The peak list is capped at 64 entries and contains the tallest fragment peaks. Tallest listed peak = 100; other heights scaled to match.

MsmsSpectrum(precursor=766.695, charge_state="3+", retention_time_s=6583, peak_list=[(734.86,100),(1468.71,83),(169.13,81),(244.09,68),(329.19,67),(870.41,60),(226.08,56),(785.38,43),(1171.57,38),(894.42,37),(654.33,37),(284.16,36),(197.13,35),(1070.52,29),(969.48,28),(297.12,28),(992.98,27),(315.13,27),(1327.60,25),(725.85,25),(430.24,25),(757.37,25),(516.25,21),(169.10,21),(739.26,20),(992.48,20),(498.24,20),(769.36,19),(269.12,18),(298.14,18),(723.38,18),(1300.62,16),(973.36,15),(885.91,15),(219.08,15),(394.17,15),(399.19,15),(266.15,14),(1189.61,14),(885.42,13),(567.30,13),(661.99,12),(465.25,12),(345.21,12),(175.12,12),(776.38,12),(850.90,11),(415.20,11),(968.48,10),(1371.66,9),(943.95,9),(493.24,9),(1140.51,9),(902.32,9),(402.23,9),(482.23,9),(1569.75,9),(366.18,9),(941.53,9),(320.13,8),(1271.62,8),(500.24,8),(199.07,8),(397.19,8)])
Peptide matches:
1) ENAPVSMTPAETTVTDSHTPGR | 0.99
Mods: none
Molecular formula: C94H152N28O37S
Bonds covered: 19 of 21
Protein match: Mucin-16 (MUC16, Q8WXI7)
Position in protein: 204-225
Species: Homo sapiens
Fragment matches: y14++ at 734.86, y14 at 1468.71, int PV-CO at 169.13, b2 at 244.09, y3 at 329.19, y8 at 870.41, b2-H2O at 226.08, y15++ at 785.38, y11 at 1171.57, y17++ at 894.42, y6 at 654.33, int PVS at 284.16, int PV at 197.13, y10 at 1070.52, y9 at 969.48, b3-H2O at 297.12, y19++ M+1 at 992.98, b3 at 315.13, y14-H2O++ at 725.85, y4 at 430.24, int PVSMT at 516.25, int AP at 169.10, y19++ at 992.48, y7 at 769.36, int PAE at 298.14, y12 at 1300.62, y17-H2O++ M+1 at 885.91, int SM at 219.08, b4-H2O at 394.17, int TPAE at 399.19, int PVS-H2O at 266.15, y17-H2O++ at 885.42, y5 at 567.30, y19+++ at 661.99, y1 at 175.12, y15-H2O++ at 776.38, y16++ at 850.90, int PVSM at 415.20, y13 at 1371.66, y18++ at 943.95, b5-H2O at 493.24, y15 at 1569.75, int SMT at 320.13, int PAETT at 500.24

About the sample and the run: Origin (species): Homo sapiens. Conditions of this sample: material: high-grade serous ovarian tumour tissue; clinical group: high-grade serous ovarian cancer. Digestion was done with trypsin. Fragmentation technique: HCD.